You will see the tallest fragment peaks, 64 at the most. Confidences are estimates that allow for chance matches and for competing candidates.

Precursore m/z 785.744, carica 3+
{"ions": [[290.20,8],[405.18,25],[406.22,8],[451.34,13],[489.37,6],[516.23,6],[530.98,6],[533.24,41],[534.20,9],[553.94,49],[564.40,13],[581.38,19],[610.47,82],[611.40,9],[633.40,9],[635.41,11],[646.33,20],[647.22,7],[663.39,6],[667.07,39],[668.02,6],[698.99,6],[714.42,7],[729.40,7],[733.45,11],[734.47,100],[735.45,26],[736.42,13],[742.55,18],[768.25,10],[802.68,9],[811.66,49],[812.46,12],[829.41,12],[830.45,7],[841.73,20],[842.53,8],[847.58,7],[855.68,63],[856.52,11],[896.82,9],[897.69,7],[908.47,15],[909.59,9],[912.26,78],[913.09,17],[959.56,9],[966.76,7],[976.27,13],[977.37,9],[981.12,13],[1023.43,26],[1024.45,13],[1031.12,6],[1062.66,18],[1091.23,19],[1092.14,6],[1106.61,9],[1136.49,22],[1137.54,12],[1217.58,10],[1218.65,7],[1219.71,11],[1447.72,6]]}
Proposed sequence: [TMTpro]-TTQVPQFILDDFIQN[Deamidated]DR (fairly confident)
Modifications: a TMTpro tag on the N-terminus and deamidation on N15; Theoretical neutral mass: 2354.2079 Da; Intensity explained: 69%; From protein: ATP-dependent RNA helicase A (DHX9, Q08211); Precursor neutral mass: 2354.210 Da
Peaks accounted for: b4 at 734.47, b8++ at 610.47, b13++ at 912.26, b12++ at 855.68, b7++ at 553.94, y13++ at 811.66, y4 at 533.24, b9++ at 667.07, b4 13C at 735.45, y8 at 1023.43, y3 at 405.18, y9 at 1136.49, y5 at 646.33, b16++ at 1091.23, y7 at 908.47, y8 13C at 1024.45, b14++ at 976.27, y9 13C at 1137.54, b8 at 1219.71, b3 at 635.41, b6 at 959.56, b7 at 1106.61, y7 13C at 909.59, y4 13C at 534.20, y2 at 290.20, y5 13C at 647.22, b10 at 1447.72, b2-H2O at 489.37, y11++ at 698.99, y4-NH3 at 516.23

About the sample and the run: Species: Homo sapiens. Sample details: material: retina (macular punch inferior to fovea); mixed in multiplex: post-mortem interval 12 h and 18 h, 7 donors; fraction: high pH fraction 24% acetonitrile. The sample was digested using trypsin. Measured on Orbitrap Eclipse (CID). Expect fragment mass errors of up to 0.5 m/z.